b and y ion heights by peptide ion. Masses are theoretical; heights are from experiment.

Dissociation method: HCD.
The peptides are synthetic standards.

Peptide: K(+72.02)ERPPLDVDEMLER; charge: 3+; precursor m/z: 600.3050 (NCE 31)
(175.119,100.0) y1
(209.126,3.7) y3^2
(243.637,1.8) b3^2
(274.647,7.5) y4^2
(292.164,39.5) b4^2
(304.162,12.0) y2
(330.166,18.7) b2
(339.168,11.3) y5^2
(340.690,4.4) b5^2
(397.232,22.6) b6^2
(417.246,41.2) y3
(454.745,76.9) b7^2
(486.267,27.4) b3
(504.280,10.1) b8^2
(548.286,43.9) y4
(561.793,18.3) b9^2
(583.320,68.9) b4
(657.324,2.1) y11^2
(677.329,38.9) y5
(792.356,90.1) y6
(793.457,12.9) b6
(799.896,9.0) y13^2
(891.424,17.7) y7
(908.484,70.5) b7
(1006.451,8.8) y8
(1007.552,8.4) b8
(1122.579,5.6) b9
(1216.588,2.7) y10
(1251.622,2.6) b10

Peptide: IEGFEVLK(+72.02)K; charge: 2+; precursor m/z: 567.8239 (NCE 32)
(147.113,21.5) y1
(243.134,67.6) b2
(300.155,21.8) b3
(347.229,48.0) y2
(418.250,2.3) y6^2
(447.224,4.1) b4
(460.313,37.9) y3
(511.282,0.5) y8^2
(559.381,29.0) y4
(576.266,0.4) b5
(675.335,4.8) b6
(688.424,25.8) y5
(788.419,1.4) b7
(835.492,16.6) y6
(892.514,100.0) y7
(1021.556,43.8) y8

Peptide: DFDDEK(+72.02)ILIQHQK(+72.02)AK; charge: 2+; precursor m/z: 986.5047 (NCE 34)
(147.113,14.1) y1
(218.150,18.3) y2
(263.103,33.1) b2
(378.130,15.9) b3
(418.266,32.0) y3
(493.157,24.5) b4
(546.325,27.5) y4
(622.199,29.9) b5
(675.909,4.7) y10^2
(683.383,56.2) y5
(740.430,7.1) y11^2
(811.442,37.1) y6
(822.315,35.2) b6
(924.526,58.3) y7
(935.399,18.3) b7
(1037.610,100.0) y8
(1048.483,8.0) b8
(1150.694,58.0) y9
(1161.567,6.7) b9
(1350.810,19.3) y10
(1594.880,6.5) y12

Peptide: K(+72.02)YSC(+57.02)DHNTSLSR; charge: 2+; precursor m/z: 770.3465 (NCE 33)
(175.119,39.6) y1
(364.187,35.5) b2
(451.219,39.6) b3
(462.267,31.1) y4
(563.315,38.4) y5
(677.358,86.2) y6
(814.417,100.0) y7
(929.444,46.8) y8

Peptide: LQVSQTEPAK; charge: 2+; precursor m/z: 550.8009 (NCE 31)
(147.113,84.6) y1
(218.150,21.3) y2
(242.150,100.0) b2
(315.203,63.9) y3
(337.179,2.2) y6^2
(341.218,8.2) b3
(545.293,11.5) y5
(673.352,4.0) y6
(760.384,56.6) y7
(859.452,87.1) y8
(987.511,5.3) y9